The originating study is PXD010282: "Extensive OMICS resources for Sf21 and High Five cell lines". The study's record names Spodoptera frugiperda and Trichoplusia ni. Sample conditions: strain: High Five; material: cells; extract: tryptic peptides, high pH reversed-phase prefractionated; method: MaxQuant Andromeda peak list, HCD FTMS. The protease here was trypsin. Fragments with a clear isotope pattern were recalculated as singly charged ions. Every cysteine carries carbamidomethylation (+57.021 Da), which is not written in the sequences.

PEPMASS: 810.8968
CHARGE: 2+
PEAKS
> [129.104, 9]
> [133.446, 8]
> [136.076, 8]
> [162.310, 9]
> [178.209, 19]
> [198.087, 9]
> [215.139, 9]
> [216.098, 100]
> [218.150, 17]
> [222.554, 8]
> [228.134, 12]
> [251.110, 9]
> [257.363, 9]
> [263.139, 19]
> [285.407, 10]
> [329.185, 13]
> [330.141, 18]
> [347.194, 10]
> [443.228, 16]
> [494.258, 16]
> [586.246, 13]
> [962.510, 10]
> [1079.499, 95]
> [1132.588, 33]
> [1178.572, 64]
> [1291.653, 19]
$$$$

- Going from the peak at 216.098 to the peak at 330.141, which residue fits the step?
  Taking the difference yields 114.043, in agreement with asparagine (N), residue mass 114.043.

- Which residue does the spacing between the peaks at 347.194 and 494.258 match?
  Difference 147.064, in line with phenylalanine (F) (residue mass 147.068).

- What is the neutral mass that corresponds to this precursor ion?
  1619.779 Da [(m/z − 1.00728) × 2].

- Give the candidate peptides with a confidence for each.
  NTNLVDDQNLFEAK
Certainty: near certain

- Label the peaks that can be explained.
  {"b2": 216.098, "y9": 1079.499, "y10": 1178.572, "y11": 1291.653, "b3": 330.141, "y2": 218.150, "y4": 494.258, "b4": 443.228, "y3-18": 329.185, "internal NL": 228.134, "y3": 347.194, "b2-18": 198.087, "y1-18": 129.104}

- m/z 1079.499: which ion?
  At m/z 1079.499 the ion is y9, which denotes the last 9 residues (DDQNLFEAK), charge 1+.

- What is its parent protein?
  Presequence protease, mitochondrial (LOC113504279, A0A7E5WQ74, Trichoplusia ni), residues 916 to 929 (shared; other genes: 1).

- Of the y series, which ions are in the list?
  y2, y3, y4, y9, y10 and y11.

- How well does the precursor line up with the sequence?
  Expected m/z 810.8968; deviation 0.0 ppm.